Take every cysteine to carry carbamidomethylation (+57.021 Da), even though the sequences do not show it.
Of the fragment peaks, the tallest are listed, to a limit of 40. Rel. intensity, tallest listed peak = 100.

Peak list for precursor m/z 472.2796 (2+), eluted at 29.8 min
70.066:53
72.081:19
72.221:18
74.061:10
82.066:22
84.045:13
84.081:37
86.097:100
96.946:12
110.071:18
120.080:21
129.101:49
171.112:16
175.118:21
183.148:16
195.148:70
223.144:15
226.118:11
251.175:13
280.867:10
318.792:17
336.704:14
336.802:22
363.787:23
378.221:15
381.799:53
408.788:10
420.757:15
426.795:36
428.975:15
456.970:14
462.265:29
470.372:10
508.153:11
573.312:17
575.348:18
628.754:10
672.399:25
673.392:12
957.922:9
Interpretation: LGTPIVSTR
Match confidence: confident, 99%
Elemental formula: C41H74N12O13; Calculated mass: 942.5498 Da; Precursor mass error: -5.5 ppm; Backbone bonds with an ion: 5 of 8; Protein's organism: Nitrospira moscoviensis; Stretches of unproven order: L1-G2, V6-T8
Interpreted peaks: y1 +R at 175.118 | y4 +VST at 462.265 | y5 +I at 575.348 | y6 +P at 672.399 | y6++ at 336.704 | b2 +LG at 171.112 | y7-H2O++ at 378.221 | imm. P at 70.066 | imm. V at 72.081 | imm. T at 74.061 | imm. L/I at 86.097

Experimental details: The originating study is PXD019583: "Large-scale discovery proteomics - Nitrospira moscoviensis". Taxon: Nitrospira moscoviensis. Recorded for this sample: run type: fraction series; strain: M-1; genome: NZ_CP011801.1; material: cells; medium: NOB mineral salts medium with nitrite; setting: membrane bioreactor, steady state; extract: soluble protein fraction, high pH reversed-phase fractionated; fraction: high pH fraction 6. The peptides result from digestion with trypsin. MS used: Q Exactive.